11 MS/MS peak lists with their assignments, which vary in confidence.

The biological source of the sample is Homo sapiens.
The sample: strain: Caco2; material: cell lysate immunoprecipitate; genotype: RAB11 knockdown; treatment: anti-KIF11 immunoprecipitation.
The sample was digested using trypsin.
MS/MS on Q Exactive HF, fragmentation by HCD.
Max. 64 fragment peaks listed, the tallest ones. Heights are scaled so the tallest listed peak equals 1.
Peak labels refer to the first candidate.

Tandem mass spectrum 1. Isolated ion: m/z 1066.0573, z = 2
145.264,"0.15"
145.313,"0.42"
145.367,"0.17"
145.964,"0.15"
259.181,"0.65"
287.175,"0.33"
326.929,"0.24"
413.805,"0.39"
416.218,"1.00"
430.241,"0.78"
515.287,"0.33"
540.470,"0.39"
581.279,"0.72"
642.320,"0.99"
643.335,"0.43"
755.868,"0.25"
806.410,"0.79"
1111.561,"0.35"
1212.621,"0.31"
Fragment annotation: a(2)+ 259.181 | b(2)+ 287.175 | b(3)+ 416.218 | y(4)+ 430.241 | b(4)+ 515.287 | y(6)+ 642.320 | b(6)+ 806.410 | y(12)+ 1212.621
Suggested sequence: (+26.02)-FLEVQYLTGGLIEPDTPGR
Probability: 90%

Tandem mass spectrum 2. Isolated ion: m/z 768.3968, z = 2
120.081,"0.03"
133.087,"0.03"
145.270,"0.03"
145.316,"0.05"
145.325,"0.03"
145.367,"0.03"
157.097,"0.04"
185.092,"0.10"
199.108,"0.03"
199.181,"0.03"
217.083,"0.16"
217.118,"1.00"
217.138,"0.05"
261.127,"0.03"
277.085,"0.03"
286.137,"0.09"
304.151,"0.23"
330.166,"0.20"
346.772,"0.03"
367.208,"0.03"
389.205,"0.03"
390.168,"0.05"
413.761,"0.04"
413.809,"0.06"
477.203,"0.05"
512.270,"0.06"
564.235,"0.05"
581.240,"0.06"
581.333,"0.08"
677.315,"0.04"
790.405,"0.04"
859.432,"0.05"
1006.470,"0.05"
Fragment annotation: internal-SP-CO 157.097 | internal-SP 185.092 | y(2)-H2O+ 199.108 | b(2)+ 217.083 | y(2)+ 217.118 | internal-M(+15.99)I 261.127 | internal-EM(+15.99) 277.085 | y(3)-H2O+ 286.137 | y(3)+ 304.151 | b(3)+ 330.166 | internal-LEM(+15.99) 390.168 | internal-SLEM(+15.99) 477.203 | b(5)-H2O+ 512.270 | b(8)+ 859.432 | b(9)+ 1006.470
Suggested sequence: TDLLSSLEM(+15.99)ILSPT
Probability: 90%

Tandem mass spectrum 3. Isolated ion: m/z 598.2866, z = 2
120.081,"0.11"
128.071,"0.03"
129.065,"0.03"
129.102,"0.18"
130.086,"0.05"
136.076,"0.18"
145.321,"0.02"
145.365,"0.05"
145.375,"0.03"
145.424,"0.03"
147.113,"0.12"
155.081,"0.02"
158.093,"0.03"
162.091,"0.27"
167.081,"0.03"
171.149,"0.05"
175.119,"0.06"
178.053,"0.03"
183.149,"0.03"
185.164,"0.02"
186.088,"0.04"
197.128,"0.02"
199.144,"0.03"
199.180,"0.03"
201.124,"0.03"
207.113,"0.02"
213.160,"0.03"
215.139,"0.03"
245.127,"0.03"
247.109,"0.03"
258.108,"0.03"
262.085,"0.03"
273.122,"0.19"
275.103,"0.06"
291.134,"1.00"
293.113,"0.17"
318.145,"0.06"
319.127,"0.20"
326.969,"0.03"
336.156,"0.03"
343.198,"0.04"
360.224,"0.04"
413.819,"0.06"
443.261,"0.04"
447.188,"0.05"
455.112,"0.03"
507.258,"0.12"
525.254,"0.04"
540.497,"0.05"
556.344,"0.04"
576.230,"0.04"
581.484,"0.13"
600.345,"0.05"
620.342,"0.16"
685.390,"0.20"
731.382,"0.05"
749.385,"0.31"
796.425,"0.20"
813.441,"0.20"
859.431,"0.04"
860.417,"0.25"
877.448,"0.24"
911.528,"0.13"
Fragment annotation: a(1)+ 128.071 | y(1)-H2O+ 129.102 | y(1)-NH3+ 130.086 | Y immonium 136.076 | y(1)+ 147.113 | internal-QE 258.108 | internal-M(+15.99)N 262.085 | a(2)+ 291.134 | b(2)+ 319.127 | y(3)-NH3+ 343.198 | y(3)+ 360.224 | y(4)-CH4SO+ 443.261 | b(3)+ 447.188 | y(4)+ 507.258 | y(5)-CH4SO+ 556.344 | b(4)+ 576.230 | y(5)+ 620.342 | y(6)-CH4SO+ 685.390 | y(6)-H2O+ 731.382 | y(6)+ 749.385 | y(7)-CH4SO+ 813.441 | y(7)-H2O+ 859.431 | y(7)-NH3+ 860.417 | y(7)+ 877.448
Suggested sequence: (+26.02)-EYQELM(+15.99)NVK
Probability: 90%

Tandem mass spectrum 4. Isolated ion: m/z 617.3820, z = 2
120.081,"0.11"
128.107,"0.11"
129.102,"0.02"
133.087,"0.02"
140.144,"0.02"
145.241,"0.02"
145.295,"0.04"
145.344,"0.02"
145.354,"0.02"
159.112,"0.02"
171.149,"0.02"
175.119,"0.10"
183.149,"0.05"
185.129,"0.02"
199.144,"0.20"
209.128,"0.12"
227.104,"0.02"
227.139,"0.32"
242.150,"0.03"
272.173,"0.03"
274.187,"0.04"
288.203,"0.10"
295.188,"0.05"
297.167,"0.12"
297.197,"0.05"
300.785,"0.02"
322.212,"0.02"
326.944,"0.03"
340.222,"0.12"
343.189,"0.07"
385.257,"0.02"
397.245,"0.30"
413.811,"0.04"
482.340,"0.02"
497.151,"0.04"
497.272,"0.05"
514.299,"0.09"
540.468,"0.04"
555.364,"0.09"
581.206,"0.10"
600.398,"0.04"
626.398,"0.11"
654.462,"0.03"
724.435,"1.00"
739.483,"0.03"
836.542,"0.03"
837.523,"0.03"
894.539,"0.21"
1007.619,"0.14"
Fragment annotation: a(1)+ 128.107 | y(1)+ 175.119 | internal-AL 185.129 | a(2)+ 199.144 | b(2)-H2O+ 209.128 | internal-PE 227.104 | b(2)+ 227.139 | internal-ALG 242.150 | y(2)+ 288.203 | b(3)-H2O+ 322.212 | b(3)+ 340.222 | b(4)+ 397.245 | y(4)-NH3+ 497.272 | y(4)+ 514.299 | y(6)+ 724.435 | y(7)+ 837.523 | y(8)+ 894.539 | y(9)+ 1007.619
Suggested sequence: (+42.01)-LALGIPLPELR
Probability: 85%
Not ruled out: something unlisted (15%)

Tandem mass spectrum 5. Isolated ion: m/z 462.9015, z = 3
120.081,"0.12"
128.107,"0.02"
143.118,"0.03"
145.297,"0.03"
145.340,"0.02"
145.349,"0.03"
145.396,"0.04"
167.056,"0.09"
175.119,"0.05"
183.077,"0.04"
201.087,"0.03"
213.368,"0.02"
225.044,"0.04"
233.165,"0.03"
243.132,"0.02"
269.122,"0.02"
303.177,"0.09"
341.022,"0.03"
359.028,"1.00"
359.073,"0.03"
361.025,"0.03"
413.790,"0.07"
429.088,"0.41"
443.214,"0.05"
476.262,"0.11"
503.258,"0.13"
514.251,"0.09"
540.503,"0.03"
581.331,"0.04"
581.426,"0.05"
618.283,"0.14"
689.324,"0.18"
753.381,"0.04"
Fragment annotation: y(1)+ 175.119 | b(2)-H2O+ 183.077 | b(2)+ 201.087 | y(2)+ 303.177 | b(4)+ 443.214 | y(4)+ 503.258 | b(5)+ 514.251 | y(5)+ 618.283 | y(6)+ 689.324
Suggested sequence: (+42.01)-ASLEAAIADAEQR
Probability: 90%

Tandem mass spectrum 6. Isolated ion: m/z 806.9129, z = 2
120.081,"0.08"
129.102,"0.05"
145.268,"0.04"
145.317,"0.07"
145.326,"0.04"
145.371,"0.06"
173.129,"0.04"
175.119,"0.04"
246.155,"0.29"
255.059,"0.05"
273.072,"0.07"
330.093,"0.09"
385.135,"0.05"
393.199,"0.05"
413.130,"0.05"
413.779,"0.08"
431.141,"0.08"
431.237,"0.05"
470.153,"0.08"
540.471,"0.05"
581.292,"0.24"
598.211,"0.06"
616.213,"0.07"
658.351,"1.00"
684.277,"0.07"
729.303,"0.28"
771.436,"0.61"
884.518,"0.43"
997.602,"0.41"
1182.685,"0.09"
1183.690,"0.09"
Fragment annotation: y(1)+ 175.119 | y(2)+ 246.155 | b(2)-H2O+ 255.059 | b(2)+ 273.072 | b(3)+ 330.093 | b(4)-H2O+ 413.130 | b(4)+ 431.141 | b(5)-H2O+ 470.153 | b(6)-H2O+ 598.211 | y(6)+ 658.351 | b(7)+ 729.303 | y(7)+ 771.436 | y(8)+ 884.518 | y(9)+ 997.602 | y(11)+ 1182.685 | y(11)+ isotope 1183.690
Suggested sequence: (+42.01)-DDGTGQLLLPLSDAR
Probability: 85%
Not ruled out: something unlisted (15%)

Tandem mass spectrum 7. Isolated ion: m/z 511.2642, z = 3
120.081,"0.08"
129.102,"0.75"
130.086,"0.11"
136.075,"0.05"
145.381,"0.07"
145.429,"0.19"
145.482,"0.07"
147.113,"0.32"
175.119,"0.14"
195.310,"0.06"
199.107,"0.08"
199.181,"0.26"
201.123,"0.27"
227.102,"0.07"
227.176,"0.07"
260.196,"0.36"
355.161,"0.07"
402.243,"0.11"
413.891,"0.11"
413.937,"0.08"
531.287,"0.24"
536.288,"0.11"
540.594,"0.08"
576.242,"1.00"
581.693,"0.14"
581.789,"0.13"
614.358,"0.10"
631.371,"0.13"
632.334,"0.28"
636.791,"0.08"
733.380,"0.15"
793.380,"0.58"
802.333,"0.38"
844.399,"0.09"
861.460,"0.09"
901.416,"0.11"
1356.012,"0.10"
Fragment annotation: y(1)-H2O+ 129.102 | y(1)-NH3+ 130.086 | Y immonium 136.075 | y(1)+ 147.113 | y(2)+ 260.196 | y(9)++ 536.288 | b(4)+ 576.242 | y(5)-NH3+ 614.358 | y(5)+ 631.371 | b(10)++ 636.791 | b(6)+ 802.333 | b(7)+ 901.416
Suggested sequence: (+26.02)-RYDDPEVQKDIK
Probability: 80%
Not ruled out: something unlisted (20%)

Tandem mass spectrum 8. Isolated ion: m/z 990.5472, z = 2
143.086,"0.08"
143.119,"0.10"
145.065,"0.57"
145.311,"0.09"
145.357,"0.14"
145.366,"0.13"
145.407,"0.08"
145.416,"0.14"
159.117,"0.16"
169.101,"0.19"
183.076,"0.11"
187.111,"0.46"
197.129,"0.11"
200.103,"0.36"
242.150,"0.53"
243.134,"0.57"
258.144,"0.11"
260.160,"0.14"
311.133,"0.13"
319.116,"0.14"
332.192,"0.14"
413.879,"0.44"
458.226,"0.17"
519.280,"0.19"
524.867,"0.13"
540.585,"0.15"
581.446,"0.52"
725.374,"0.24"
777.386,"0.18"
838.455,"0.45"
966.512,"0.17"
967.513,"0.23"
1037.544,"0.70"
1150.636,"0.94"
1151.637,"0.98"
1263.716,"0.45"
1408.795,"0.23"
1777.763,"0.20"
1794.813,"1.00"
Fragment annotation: y(2)-H2O+ 242.150 | y(2)-NH3+ 243.134 | internal-ISG 258.144 | y(2)+ 260.160 | b(10)++ 519.280 | b(7)+ 725.374 | b(8)+ 838.455 | b(9)+ 966.512 | b(10)+ 1037.544 | b(11)+ 1150.636 | b(11)+ isotope 1151.637 | b(12)+ 1263.716
Suggested sequence: FGAQLAHIQALISGIEAQL
Probability: 90%

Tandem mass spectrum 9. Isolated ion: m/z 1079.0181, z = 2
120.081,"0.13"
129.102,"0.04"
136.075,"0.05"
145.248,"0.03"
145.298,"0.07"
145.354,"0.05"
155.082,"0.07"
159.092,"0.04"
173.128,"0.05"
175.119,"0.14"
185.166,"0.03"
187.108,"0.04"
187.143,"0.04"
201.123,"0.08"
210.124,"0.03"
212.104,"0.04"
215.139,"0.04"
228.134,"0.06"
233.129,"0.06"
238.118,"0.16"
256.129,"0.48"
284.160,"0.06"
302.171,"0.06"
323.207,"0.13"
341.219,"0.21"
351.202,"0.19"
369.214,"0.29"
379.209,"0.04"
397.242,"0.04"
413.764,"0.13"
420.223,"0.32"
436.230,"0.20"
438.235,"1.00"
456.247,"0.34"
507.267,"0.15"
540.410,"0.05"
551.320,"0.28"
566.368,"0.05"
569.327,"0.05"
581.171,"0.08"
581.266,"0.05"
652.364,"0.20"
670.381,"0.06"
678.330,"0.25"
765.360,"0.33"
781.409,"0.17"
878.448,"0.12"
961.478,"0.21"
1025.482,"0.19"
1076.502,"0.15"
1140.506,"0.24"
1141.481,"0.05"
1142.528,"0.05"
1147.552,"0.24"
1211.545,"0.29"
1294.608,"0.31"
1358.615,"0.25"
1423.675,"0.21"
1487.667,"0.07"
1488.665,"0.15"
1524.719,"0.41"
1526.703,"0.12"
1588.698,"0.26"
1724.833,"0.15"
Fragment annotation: F immonium 120.081 | b(2)+ 155.082 | internal-LS-CO 173.128 | y(1)+ 175.119 | internal-TL-CO 187.143 | internal-LS 201.123 | internal-TL 215.139 | a(3)+ 228.134 | b(3)-H2O+ 238.118 | b(3)+ 256.129 | internal-TLS-H2O 284.160 | internal-TLS 302.171 | a(4)+ 341.219 | b(4)-H2O+ 351.202 | b(4)+ 369.214 | y(3)+ 379.209 | y(4)+ 436.230 | b(5)-H2O+ 438.235 | b(5)+ 456.247 | y(5)+ 507.267 | b(6)-H2O+ 551.320 | b(6)+ 569.327 | b(7)-H2O+ 652.364 | b(7)+ 670.381 | y(7)+ 678.330 | y(8)+ 765.360 | b(8)-H2O+ 781.409 | y(9)+ 878.448 | y(10)-CH4SO+ 961.478 | y(10)+ 1025.482 | y(11)+ 1140.506 | y(12)-CH4SO+ 1147.552 | y(12)+ 1211.545 | y(13)-CH4SO+ 1294.608 | y(13)+ 1358.615 | y(14)+ 1487.667 | y(15)+ 1588.698 | y(17)-CH4SO+ 1724.833
Suggested sequence: (+26.02)-AGTLSITEFADM(+15.99)LSGNAGGFR
Probability: 90%

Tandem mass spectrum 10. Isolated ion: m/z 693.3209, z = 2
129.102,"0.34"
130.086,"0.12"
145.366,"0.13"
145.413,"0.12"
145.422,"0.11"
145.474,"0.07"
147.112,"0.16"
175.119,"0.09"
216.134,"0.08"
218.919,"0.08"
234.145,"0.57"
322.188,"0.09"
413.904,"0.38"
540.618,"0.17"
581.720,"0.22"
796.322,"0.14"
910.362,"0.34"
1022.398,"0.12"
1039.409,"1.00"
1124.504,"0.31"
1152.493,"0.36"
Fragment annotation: y(1)-H2O+ 129.102 | y(1)-NH3+ 130.086 | y(1)+ 147.112 | y(2)-H2O+ 216.134 | y(2)+ 234.145 | b(5)+ 796.322 | b(6)+ 910.362 | b(7)+ 1039.409 | a(8)+ 1124.504 | b(8)+ 1152.493
Suggested sequence: RW(+31.99)EYENELSK
Probability: 85%
Not ruled out: something unlisted (15%)

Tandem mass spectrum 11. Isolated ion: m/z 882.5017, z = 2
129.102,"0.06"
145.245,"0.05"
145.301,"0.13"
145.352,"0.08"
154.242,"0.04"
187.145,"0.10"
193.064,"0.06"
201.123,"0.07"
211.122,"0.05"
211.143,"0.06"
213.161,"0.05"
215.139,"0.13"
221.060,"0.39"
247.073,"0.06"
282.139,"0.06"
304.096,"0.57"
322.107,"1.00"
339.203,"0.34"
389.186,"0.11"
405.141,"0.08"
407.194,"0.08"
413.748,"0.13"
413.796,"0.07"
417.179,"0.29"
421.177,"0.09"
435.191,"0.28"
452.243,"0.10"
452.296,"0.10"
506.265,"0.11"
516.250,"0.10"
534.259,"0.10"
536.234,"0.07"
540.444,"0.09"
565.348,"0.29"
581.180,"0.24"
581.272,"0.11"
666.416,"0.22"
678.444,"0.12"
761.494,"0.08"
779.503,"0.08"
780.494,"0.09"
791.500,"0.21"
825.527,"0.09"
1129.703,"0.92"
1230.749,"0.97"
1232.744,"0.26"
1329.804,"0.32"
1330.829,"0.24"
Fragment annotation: y(1)-H2O+ 129.102 | internal-TL-CO 187.145 | a(2)+ 193.064 | internal-VT 201.123 | internal-PL 211.143 | internal-LV 213.161 | internal-TL 215.139 | b(2)+ 221.060 | b(3)-H2O+ 304.096 | b(3)+ 322.107 | internal-PLQ 339.203 | a(4)+ 407.194 | b(4)-H2O+ 417.179 | b(4)+ 435.191 | y(4)+ 452.243 | a(5)+ 506.265 | b(5)-H2O+ 516.250 | b(5)+ 534.259 | y(10)++ 565.348 | y(7)+ 791.500 | y(10)+ 1129.703 | y(11)+ 1230.749 | y(12)+ 1329.804
Suggested sequence: GM(+31.99)TLVTPLQLLLFASK
Probability: 40%
Not ruled out: something unlisted (60%)